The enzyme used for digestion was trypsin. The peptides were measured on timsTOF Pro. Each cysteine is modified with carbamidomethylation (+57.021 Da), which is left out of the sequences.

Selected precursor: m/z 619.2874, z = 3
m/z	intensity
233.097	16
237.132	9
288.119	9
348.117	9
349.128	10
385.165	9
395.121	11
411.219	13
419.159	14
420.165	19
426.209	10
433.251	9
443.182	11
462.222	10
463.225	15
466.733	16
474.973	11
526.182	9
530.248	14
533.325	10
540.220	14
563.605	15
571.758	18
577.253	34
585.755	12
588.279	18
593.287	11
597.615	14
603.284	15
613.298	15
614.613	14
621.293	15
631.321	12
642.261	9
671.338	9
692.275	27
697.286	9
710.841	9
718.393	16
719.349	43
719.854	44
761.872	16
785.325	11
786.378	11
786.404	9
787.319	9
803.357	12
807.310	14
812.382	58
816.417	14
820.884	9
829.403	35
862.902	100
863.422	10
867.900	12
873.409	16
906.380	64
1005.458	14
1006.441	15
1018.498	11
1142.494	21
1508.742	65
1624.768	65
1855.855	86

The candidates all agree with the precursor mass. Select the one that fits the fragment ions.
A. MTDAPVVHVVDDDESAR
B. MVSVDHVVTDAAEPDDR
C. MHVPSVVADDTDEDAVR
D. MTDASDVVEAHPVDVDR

Answer: A

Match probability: 99%
Peak labels:
m/z 862.902: y16^2
m/z 1855.855: precursor
m/z 1508.742: y14
m/z 906.380: y8
m/z 812.382: y15^2
m/z 719.854: y13^2 iso1
m/z 719.349: y13^2
m/z 577.253: y5
m/z 692.275: y6
m/z 1142.494: y10
m/z 571.758: y10^2
m/z 233.097: b2
m/z 466.733: b9-H2O^2
m/z 621.293: y11^2
m/z 807.310: y7
m/z 419.159: b4
m/z 1005.458: y9
m/z 426.209: b8^2
m/z 462.222: y4
m/z 237.132: internal VH
m/z 710.841: y13-NH3^2
m/z 348.117: b3
m/z 288.119: internal TDA